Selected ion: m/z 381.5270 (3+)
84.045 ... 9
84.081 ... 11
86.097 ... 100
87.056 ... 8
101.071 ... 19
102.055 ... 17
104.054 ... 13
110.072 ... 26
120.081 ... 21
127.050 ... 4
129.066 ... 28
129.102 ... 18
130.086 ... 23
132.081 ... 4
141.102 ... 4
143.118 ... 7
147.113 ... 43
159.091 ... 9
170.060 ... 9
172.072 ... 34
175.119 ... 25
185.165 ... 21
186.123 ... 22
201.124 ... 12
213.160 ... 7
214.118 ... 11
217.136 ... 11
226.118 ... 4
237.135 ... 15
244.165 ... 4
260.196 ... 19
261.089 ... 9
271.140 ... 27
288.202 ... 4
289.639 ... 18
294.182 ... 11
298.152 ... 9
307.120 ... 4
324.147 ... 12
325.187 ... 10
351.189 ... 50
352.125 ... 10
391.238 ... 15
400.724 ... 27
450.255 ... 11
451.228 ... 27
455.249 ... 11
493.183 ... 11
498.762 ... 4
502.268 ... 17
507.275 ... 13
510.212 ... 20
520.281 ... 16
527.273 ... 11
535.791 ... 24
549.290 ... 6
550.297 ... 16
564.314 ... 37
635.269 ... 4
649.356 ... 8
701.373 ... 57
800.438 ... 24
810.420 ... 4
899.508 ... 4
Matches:
1. WHEGIEMIK | firm
Modified residues: none; Molecular formula: C52H79N13O14S; Calculated monoisotopic mass: 1141.5590 Da; Precursor mass error: +0.1 ppm; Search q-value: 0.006; Source protein: Ferritin (PSYICH_LOCUS2826, A0A9P0CJ53); Residues: 99-107
Labelled peaks: {"Imm-E-H2O": 84.045, "Imm-K-NH3": 84.081, "Imm-L/I": 86.097, "Imm-E": 102.055, "Imm-M": 104.054, "Imm-H": 110.072, "y1-H2O": 129.102, "y1-NH3": 130.086, "y1": 147.113, "Imm-W": 159.091, "y2": 260.196, "b2": 324.147, "y3": 391.238, "y4-H2O": 502.268, "b4": 510.212, "y4": 520.281}
Looks chimeric with: AGNVVHLFER, charge 3, m/z 381.21; its peaks: b2 129.066, y1 175.119, y3 451.228, y4 564.314, y5 701.373, y6 800.438, y7 899.508

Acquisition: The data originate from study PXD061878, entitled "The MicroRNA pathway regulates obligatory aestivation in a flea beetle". The biological source of the sample is Psylliodes chrysocephalus. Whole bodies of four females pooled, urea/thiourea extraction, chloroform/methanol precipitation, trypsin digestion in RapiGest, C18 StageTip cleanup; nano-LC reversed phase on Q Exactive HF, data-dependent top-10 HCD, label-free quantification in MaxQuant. Sample details: material: whole body, adult females (pool of 4). Proteolytic enzyme: trypsin. The fragmentation method was HCD.